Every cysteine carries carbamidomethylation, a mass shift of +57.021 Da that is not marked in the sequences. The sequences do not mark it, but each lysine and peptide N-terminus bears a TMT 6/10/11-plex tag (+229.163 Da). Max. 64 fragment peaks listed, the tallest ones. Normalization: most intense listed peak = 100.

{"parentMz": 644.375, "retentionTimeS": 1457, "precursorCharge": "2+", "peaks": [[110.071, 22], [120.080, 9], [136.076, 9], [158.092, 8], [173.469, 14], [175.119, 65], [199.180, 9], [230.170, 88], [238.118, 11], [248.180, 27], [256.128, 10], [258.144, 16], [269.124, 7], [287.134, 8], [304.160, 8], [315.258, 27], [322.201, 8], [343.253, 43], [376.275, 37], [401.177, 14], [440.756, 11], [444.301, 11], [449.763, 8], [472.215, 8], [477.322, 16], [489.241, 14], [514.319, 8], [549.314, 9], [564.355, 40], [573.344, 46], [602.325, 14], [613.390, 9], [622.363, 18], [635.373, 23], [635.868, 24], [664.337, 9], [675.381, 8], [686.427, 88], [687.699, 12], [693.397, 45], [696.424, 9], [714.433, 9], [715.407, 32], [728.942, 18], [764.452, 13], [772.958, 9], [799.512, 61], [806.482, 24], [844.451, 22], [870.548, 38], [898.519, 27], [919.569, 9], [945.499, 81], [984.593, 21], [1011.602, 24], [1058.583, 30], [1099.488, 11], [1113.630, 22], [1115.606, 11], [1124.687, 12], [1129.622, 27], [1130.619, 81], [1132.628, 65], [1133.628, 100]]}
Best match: LTELIANER
Conf.: 0.99
Molecular formula: C53[13C]4H99N14[15N]O18; Intensity explained: 47%; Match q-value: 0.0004; From protein: Exosome complex protein (CTHT_0013100, G0S1C4); Protein positions: 125-133; Observed mass: 1286.735 Da; Stretches of unproven order: none
Peaks accounted for: y1 at 175.119, y2 at 304.160, y4 at 489.241, y5 at 602.325, y6 at 715.407, y7 at 844.451, y8 at 945.499, b1 at 343.253, b2 at 444.301, b3 at 573.344, b4 at 686.427, b5 at 799.512, b6 at 870.548, b7 at 984.593, b8 at 1113.630, y1-NH3 at 158.092, y2-NH3 at 287.134, y3-NH3 at 401.177, y4-NH3 at 472.215, a1 at 315.258, precursor-H2O^2 at 635.373, precursor-NH3^2 at 635.868, cleaved tag at 230.170

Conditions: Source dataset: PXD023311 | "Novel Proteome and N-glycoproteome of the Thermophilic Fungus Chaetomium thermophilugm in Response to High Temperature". The sample was prepared from Thermochaetoides thermophila. Conditions of this sample: strain: CGMCC 3.17990; material: mycelium; medium: CCM medium; time: 3 days growth; temperature: 30, 50 and 55 °C mixed in one TMT set; fraction: 2. Proteins were digested with trypsin. The peptide ions were fragmented by HCD; the mass spectrometer was Q Exactive Plus.